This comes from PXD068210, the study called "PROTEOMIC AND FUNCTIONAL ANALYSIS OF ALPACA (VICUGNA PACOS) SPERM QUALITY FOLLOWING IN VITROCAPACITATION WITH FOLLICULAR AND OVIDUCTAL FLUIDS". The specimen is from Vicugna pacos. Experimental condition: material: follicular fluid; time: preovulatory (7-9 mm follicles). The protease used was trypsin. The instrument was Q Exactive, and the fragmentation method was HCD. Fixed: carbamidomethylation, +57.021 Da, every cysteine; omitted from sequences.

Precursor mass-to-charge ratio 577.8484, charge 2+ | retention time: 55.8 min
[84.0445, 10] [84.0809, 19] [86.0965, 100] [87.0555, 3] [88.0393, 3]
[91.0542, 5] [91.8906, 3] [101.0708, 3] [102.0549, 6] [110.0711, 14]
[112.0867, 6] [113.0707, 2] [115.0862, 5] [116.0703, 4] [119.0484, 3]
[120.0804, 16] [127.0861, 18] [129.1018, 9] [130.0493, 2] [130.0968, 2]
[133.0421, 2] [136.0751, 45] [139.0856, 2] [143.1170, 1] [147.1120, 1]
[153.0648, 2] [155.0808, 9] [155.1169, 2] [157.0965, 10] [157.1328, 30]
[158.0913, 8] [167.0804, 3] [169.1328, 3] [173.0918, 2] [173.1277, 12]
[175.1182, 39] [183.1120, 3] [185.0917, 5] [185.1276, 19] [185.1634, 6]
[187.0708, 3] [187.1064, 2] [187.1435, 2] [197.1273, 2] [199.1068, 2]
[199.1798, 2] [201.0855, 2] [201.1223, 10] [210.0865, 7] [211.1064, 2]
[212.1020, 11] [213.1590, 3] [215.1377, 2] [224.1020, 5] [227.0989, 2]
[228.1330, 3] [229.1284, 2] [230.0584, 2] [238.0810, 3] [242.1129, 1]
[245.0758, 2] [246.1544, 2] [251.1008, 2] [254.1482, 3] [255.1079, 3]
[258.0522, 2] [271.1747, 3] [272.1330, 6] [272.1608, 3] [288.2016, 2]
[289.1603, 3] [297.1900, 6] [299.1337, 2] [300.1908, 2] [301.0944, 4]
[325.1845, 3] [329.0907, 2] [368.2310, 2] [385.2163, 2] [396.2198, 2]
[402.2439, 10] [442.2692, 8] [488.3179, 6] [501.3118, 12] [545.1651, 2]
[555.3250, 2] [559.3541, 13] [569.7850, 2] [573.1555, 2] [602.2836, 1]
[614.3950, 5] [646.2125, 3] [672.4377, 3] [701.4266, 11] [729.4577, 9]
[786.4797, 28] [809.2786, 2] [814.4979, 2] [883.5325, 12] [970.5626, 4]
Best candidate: ALSPGGLASLLR, very high, 99%
Formula: C51H91N15O15
Calculated mass: 1153.6819 Da
Precursor mass error: +0.3 ppm
Precursor neutral mass: 1153.682 Da
Specificity: one end was not made by the enzyme
Ion assignments:
86.0965 → imm(L/I)
112.0867 → imm(R-NH3)
127.0861 → PG-CO internal
155.0808 → PG internal
157.0965 → SP-CO internal
157.1328 → a2+
158.0913 → y1-NH3+
167.0804 → SP-H2O internal
173.1277 → LS-CO internal
175.1182 → y1+
183.1120 → LS-H2O internal
185.0917 → SP internal
185.1276 → b2+
201.1223 → LS internal
212.1020 → PGG internal
224.1020 → SPG-H2O internal
228.1330 → GGL internal
242.1129 → SPG internal
254.1482 → b3-H2O+
271.1747 → y2-NH3+
272.1608 → b3+
288.2016 → y2+
299.1337 → SPGG internal
325.1845 → PGGL internal
396.2198 → PGGLA internal
442.2692 → y9++
488.3179 → y4+
559.3541 → y5+
672.4377 → y6+
729.4577 → y7+
786.4797 → y8+
883.5325 → y9+
970.5626 → y10+